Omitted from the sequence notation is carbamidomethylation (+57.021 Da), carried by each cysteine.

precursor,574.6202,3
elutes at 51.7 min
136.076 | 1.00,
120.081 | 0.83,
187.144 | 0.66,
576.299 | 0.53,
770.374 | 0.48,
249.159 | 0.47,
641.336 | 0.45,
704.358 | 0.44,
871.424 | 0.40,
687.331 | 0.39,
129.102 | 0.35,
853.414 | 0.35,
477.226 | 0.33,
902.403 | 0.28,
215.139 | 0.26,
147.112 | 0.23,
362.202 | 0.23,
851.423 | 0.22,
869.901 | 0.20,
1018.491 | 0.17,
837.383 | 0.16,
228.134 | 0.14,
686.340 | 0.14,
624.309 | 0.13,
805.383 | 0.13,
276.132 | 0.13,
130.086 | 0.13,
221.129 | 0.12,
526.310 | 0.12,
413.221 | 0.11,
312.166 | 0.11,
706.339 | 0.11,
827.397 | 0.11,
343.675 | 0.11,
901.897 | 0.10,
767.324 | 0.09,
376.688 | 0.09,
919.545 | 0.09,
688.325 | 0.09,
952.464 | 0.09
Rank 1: QRQLDETFQVDSQK 0.99
Modified residues: none
Formula: C72H116N22O27
Calculated mass: 1720.8380 Da
Precursor mass error: +0.4 ppm
Source protein: L-lysine N6-monooxygenase MbtG (BATR1942_02540, A0ABM5LUN7)
Residues: 314-327
Taxon: Bacillus atrophaeus
Order not fixed by the main ion series: Q1-Q3, S12-Q13
Interpreted peaks:
  120.081 Imm-F
  576.299 y(5)
  770.374 b(6)
  641.336 b(5)
  704.358 y(6)
  871.424 b(7)
  687.331 y(6)-NH3
  129.102 y(1)-H2O
  853.414 b(7)-H2O
  477.226 y(4)
  147.112 y(1)
  362.202 y(3)
  851.423 y(7)
  1018.491 b(8)
  228.134 int(QV)
  686.340 y(6)-H2O
  624.309 b(5)-NH3
  276.132 int(FQ)
  130.086 y(1)-NH3
  526.310 b(4)
  413.221 b(3)
  312.166 b(5)-H2O(2+)
  343.675 y(6)-H2O(2+)
  376.688 b(6)-H2O(2+)
  952.464 y(8)

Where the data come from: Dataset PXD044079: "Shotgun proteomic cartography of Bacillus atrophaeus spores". The sample was obtained from Bacillus atrophaeus ATCC 9372. Experimental condition: strain: ATCC 9372; material: spores; extract: SDS-PAGE single band, trypsin digest. The proteins had been digested by trypsin. Measured on Q Exactive HF.